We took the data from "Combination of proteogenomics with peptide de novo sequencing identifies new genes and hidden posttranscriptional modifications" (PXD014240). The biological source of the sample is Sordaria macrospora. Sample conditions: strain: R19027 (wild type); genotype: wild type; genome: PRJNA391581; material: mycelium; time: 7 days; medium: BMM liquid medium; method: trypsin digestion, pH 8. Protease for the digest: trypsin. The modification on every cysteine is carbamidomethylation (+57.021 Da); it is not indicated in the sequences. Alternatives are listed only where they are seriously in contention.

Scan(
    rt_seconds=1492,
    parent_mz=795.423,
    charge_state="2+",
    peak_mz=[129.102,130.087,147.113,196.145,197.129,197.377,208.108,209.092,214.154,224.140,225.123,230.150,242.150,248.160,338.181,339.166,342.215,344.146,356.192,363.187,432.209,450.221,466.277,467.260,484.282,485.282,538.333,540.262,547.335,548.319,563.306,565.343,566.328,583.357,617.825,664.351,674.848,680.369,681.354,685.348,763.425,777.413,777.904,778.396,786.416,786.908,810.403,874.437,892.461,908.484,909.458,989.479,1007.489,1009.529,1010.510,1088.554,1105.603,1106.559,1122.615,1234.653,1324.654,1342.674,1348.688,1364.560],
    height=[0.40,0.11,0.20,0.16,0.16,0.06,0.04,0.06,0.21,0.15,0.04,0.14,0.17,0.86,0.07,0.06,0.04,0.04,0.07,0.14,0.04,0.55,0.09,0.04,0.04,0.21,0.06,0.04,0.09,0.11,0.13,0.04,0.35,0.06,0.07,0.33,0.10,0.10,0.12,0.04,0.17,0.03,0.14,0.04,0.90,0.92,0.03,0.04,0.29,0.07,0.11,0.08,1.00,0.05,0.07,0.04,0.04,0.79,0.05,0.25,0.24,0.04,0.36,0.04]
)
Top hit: QLNKVDEVTISDTK
Match confidence: 99%
Formula: C67H116N18O26
Monoisotopic mass: 1588.8308 Da
Matched intensity: 86%
Bond coverage: 12 of 13
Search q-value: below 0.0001
Species: Sordaria macrospora
Marked peaks: y1-H2O 129.102, y1-NH3 130.087, y1 147.113, a2 214.154, b2-H2O 224.140, b2-NH3 225.123, y2-H2O 230.150, b2 242.150, y2 248.160, b3-H2O 338.181, b3-NH3 339.166, int NKV 342.215, int VDE 344.146, b3 356.192, y3 363.187, y4-H2O 432.209, y4 450.221, b4-H2O 466.277, b4-NH3 467.260, b4 484.282, y5 563.306, b5-H2O 565.343, b5-NH3 566.328, b5 583.357, y11++ 617.825, y6 664.351, y12++ 674.848, b6-H2O 680.369, b6-NH3 681.354, y7 763.425, parent-H2O++ 786.416, parent-NH3++ 786.908, b7-NH3 810.403, y8 892.461, b8-H2O 908.484, b8-NH3 909.458, y9-H2O 989.479, y9 1007.489, b9-H2O 1009.529, b9-NH3 1010.510, y10-H2O 1088.554, y10 1106.559, b10-H2O 1122.615, y11 1234.653, b12 1342.674, y12 1348.688